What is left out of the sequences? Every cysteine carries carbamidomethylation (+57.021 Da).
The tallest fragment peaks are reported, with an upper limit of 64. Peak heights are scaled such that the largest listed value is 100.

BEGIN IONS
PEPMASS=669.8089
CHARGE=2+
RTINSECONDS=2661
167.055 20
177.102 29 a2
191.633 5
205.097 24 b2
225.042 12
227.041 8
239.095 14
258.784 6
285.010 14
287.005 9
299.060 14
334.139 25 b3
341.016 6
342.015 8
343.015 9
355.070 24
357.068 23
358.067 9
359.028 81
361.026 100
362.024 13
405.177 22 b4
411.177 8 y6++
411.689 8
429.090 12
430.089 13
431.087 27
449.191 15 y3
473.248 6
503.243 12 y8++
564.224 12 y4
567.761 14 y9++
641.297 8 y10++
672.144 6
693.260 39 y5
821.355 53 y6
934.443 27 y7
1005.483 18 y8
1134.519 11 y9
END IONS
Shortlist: {"GFEALKEDCNR": "confident, 99%"}
PTMs: only the fixed ones
Formula: C55H87N17O20S
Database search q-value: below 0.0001
Organism: Aquifex aeolicus

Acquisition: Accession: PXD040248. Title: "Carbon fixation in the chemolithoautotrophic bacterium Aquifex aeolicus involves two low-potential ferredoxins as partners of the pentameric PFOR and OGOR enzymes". Biological source: Aquifex aeolicus. The sample: strain: VF5; material: cells; medium: SME mineral medium with H2/CO2 and thiosulfate; time: late exponential phase; extract: soluble fraction. Proteins were cut into peptides with trypsin. Acquisition: HCD on Q Exactive.